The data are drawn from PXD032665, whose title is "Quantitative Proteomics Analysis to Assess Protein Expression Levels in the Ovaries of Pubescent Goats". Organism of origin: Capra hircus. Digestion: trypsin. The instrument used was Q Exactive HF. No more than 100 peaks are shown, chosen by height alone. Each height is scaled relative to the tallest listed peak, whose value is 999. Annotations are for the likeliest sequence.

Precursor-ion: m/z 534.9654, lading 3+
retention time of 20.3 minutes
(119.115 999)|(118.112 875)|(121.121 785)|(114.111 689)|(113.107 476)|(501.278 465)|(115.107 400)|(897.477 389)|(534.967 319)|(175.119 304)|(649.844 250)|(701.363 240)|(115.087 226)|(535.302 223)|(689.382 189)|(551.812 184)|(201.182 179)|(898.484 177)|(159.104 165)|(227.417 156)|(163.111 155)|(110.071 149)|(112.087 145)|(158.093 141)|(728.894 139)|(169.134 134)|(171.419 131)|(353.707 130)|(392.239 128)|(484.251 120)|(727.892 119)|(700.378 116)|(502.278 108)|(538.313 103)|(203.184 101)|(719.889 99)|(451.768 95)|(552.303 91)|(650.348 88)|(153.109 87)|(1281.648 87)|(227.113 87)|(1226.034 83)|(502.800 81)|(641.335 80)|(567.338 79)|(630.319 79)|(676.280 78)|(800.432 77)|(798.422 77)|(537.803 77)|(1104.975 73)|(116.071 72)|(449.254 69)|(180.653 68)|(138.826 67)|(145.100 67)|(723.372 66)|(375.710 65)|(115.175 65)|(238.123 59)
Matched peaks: 175.119 y1; 501.278 y5; 630.319 y6; 701.363 y7; 800.432 y8; 897.477 y9; 392.239 b1; 353.707 b4++; 451.768 b6++; 551.812 b8++; 158.093 y1-NH3; 484.251 y5-NH3; 689.382 b4-NH3; 534.967 prec+++; 112.087 immonium R-NH3; 113.107 tag reporter; 114.111 tag reporter; 115.107 tag reporter; 118.112 tag reporter; 119.115 tag reporter; 121.121 tag reporter; 502.278 y5 13C; 535.302 prec+++ 13C; 898.484 y9 13C
Call: [iTRAQ8plex]-SASRPVAEPTGAR
P(correct): 0.99
PTMs: an iTRAQ 8-plex tag on the N-terminus; Chemical formula: C60[13C]7H115N22[15N]O22; Monoisotopic mass: 1601.8792 Da; From protein: Family with sequence similarity 171 member A2 (FAM171A2, A0A452F7W0); Protein positions: 422-434; Taxon: Capra hircus; Order taken from the database: A2-R4, P9-A12